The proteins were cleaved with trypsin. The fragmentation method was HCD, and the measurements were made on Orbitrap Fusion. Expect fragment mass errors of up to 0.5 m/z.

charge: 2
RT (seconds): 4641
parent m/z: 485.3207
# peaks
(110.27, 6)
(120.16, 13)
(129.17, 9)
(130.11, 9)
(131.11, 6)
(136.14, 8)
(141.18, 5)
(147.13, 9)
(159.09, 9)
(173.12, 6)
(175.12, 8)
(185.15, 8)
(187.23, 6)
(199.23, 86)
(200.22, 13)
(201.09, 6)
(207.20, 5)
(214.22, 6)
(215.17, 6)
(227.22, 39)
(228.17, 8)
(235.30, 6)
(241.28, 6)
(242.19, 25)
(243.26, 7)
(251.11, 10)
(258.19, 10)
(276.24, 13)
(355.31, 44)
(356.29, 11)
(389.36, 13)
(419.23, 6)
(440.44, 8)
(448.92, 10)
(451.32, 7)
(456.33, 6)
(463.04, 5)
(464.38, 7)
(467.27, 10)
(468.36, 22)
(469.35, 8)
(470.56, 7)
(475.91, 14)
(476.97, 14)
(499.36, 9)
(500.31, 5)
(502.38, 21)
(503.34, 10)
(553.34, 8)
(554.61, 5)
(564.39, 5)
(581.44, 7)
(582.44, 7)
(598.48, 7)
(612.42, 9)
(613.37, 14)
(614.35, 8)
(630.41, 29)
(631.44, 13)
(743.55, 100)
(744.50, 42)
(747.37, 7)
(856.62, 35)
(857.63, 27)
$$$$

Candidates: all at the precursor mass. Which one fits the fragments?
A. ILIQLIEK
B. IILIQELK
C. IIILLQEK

ILIQLIEK (A). Matching b and y ions: 10 for A, 7 for B and 6 for C.

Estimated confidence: confident, 98%
Annotated peaks: y1 = 147.13, y2 = 276.24, y3 = 389.36, y4 = 502.38, y5 = 630.41, y6 = 743.55, y7 = 856.62, b2 = 227.22, b4 = 468.36, b5 = 581.44, y1-H2O = 129.17, y2-H2O = 258.19, y5-H2O = 612.42, y5-NH3 = 613.37, b4-NH3 = 451.32, b5-NH3 = 564.39, a2 = 199.23, b4 M+1 = 469.35, y4 M+1 = 503.34, y5-NH3 M+1 = 614.35, y5 M+1 = 631.44, y6 M+1 = 744.50